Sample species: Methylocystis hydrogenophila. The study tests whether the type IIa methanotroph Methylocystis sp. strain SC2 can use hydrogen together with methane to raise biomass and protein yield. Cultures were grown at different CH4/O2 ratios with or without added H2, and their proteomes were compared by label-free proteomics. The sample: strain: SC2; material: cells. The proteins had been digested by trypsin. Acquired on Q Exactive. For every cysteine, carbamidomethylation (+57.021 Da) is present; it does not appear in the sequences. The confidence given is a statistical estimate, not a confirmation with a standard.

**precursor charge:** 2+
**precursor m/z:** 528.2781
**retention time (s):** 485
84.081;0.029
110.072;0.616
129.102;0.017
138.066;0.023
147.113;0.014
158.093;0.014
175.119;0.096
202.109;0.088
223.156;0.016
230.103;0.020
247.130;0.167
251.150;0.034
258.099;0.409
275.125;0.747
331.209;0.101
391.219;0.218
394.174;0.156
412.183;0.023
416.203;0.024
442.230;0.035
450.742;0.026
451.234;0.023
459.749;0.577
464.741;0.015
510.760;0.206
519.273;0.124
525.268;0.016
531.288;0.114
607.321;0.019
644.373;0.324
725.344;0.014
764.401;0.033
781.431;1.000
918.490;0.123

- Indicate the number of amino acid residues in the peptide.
  9 residues.

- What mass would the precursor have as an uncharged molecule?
  Taking the proton mass 1.00728 off the m/z and then multiplying by 2 gives 1054.542 Da.

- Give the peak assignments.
  110.072 Imm-H, 158.093 y1-NH3+, 175.119 y1+, 223.156 internal-HL-CO, 247.130 a2+, 251.150 internal-HL, 275.125 b2+, 331.209 y3+, 391.219 y7++, 394.174 b3-H2O+, 412.183 b3+, 450.742 y8-H2O++, 451.234 y8-NH3++, 459.749 y8++, 519.273 prec-H2O++, 525.268 b4+, 531.288 y5+, 644.373 y6+, 725.344 b6+, 764.401 y7-NH3+, 781.431 y7+, 918.490 y8+

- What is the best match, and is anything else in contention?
  HHHLAEGVR (prob. 0.99)

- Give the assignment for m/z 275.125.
  The ion observed at m/z 275.125 is b2+. It represents the first 2 residues (HH), charge 1+.

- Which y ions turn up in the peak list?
  y1, y3, y5, y6, y7 and y8.